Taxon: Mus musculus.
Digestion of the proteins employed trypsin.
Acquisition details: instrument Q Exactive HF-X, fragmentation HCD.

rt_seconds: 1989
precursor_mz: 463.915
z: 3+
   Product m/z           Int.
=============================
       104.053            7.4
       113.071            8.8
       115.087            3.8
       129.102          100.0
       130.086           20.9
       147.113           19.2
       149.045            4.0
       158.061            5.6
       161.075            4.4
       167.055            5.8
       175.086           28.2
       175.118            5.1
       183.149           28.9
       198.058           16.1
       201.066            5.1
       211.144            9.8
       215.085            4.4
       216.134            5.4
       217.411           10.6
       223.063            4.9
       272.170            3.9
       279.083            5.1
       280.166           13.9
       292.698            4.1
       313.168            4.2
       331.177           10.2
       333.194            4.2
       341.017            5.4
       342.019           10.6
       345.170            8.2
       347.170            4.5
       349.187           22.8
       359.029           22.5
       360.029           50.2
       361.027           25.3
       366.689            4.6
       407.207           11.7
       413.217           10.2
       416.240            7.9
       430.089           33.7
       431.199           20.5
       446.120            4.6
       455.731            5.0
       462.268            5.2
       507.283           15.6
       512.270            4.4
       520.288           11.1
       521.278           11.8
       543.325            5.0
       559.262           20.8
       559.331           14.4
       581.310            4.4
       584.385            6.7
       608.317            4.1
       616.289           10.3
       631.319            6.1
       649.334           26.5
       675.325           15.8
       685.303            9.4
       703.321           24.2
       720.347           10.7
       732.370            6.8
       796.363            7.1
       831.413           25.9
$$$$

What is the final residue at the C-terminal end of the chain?
Lysine (K)

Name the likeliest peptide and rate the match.
GMRVDGSKPIW[+15.9949]K (good, 90%)

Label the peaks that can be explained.
104.053 (imm(M)); 129.102 (y1-H2O); 130.086 (y1-NH3); 147.113 (y1); 161.075 (a2); 280.166 (y4 2+); 331.177 (y2-H2O); 345.170 (b3); 349.187 (y2); 407.207 (b8-H2O 2+); 413.217 (int PIW[+15.9949]); 416.240 (y7 2+); 455.731 (b9-H2O 2+); 462.268 (y3); 512.270 (b10-H2O 2+); 521.278 (b10 2+); 559.262 (b5); 559.331 (y4); 616.289 (b6); 675.325 (a7); 685.303 (b7-H2O); 703.321 (b7); 831.413 (b8)

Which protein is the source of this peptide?
FMR1-interacting protein NUFIP2 (Nufip2, Q5F2E7), residues 270 to 281.

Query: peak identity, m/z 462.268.
m/z 462.268 corresponds to y3, i.e. the last 3 residues (IWK), charge 1+.